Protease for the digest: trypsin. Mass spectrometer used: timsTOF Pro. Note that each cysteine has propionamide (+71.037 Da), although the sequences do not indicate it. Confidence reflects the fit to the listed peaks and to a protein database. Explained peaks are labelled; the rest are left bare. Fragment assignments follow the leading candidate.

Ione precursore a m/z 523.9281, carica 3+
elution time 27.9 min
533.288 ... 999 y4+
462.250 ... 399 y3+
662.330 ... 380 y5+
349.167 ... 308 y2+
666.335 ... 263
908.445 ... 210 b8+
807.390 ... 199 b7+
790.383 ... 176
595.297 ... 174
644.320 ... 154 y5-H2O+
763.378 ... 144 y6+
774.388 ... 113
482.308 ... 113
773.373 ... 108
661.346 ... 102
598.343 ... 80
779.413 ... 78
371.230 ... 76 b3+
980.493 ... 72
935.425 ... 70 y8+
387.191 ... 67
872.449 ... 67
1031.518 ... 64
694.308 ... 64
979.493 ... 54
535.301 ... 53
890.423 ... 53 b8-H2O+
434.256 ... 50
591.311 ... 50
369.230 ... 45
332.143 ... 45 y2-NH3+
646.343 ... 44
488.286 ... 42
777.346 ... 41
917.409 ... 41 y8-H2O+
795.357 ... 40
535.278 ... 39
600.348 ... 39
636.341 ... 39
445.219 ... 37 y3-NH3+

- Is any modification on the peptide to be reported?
  No reportable modification.

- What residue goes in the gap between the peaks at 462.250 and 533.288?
  The interval measures 71.038 and matches alanine (A), residue mass 71.037.

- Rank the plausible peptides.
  {"IKETYGDTEAICR": "99%"}

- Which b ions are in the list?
  b3, b7 and b8.

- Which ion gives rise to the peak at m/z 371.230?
  At m/z 371.230: b3+, corresponding to the first 3 residues (IKE), charge 1+.

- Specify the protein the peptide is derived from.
  Plasma membrane calcium-transporting ATPase 2 (ATP2B2, Q01814), residues 46 to 58.

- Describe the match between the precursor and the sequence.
  m/z (calc) = 523.9241; error = +7.6 ppm.